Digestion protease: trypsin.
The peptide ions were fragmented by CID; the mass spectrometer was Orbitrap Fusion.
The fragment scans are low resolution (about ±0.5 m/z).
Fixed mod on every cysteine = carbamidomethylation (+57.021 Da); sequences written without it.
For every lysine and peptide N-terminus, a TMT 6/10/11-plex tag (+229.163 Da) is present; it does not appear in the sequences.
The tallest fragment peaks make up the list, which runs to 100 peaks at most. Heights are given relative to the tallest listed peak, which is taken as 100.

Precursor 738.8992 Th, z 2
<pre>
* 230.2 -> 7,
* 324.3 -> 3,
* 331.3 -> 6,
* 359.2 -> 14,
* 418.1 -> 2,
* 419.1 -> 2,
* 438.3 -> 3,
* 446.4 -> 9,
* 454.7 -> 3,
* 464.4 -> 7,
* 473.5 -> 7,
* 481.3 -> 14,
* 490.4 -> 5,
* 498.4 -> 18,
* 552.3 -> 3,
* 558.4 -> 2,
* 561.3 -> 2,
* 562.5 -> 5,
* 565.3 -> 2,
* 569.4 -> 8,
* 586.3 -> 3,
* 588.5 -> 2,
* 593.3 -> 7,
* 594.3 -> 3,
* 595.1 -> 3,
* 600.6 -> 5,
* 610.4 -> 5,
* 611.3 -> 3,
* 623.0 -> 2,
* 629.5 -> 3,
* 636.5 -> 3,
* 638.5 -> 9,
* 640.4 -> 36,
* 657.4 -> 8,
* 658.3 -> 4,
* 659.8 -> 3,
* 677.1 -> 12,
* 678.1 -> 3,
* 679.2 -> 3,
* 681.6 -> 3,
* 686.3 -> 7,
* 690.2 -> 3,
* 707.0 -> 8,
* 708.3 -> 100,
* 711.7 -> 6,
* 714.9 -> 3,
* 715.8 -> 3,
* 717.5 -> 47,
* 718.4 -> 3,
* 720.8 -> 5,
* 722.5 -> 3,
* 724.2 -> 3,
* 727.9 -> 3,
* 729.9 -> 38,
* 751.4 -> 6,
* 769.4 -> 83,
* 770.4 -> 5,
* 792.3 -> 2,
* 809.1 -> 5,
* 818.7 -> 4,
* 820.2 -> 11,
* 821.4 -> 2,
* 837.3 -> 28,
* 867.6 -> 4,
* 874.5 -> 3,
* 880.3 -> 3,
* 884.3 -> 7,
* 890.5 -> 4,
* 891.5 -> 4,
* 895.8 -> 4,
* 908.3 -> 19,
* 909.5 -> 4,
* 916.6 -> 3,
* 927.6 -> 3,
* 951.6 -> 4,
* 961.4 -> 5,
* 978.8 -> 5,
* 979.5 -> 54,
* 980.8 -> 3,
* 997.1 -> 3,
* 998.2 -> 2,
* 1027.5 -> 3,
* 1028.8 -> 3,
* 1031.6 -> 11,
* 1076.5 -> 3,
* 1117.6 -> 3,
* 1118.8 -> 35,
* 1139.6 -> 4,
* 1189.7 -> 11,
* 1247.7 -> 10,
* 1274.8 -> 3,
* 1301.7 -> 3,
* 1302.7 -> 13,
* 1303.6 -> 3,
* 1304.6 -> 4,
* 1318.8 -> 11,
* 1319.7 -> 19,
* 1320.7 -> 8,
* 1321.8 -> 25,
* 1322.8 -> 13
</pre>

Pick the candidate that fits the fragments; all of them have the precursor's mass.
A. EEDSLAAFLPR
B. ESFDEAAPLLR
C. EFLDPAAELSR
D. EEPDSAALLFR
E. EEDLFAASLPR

ESFDEAAPLLR, choice B. Matched ions (b and y): 5 for A, 17 for B, 3 for C, 5 for D and 4 for E.

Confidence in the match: firm
Assigned peaks:
m/z 708.3: b4+
m/z 769.4: y7+
m/z 979.5: b7+
m/z 729.9: prec-H2O++
m/z 640.4: y6+
m/z 1118.8: y10+
m/z 837.3: b5+
m/z 908.3: b6+
m/z 498.4: y4+
m/z 359.2: b1+
m/z 481.3: y4-NH3+
m/z 1302.7: b10+
m/z 1031.6: y9+
m/z 1189.7: b9+
m/z 446.4: b2+
m/z 569.4: y5+
m/z 593.3: b3+
m/z 331.3: a1+
m/z 751.4: y7-H2O+
m/z 770.4: y7+ M+1
m/z 961.4: b7-H2O+
m/z 890.5: b6-H2O+
m/z 909.5: b6+ M+1
m/z 1076.5: b8+
m/z 594.3: b3+ M+1
m/z 1303.6: b10+ M+1
m/z 565.3: a3+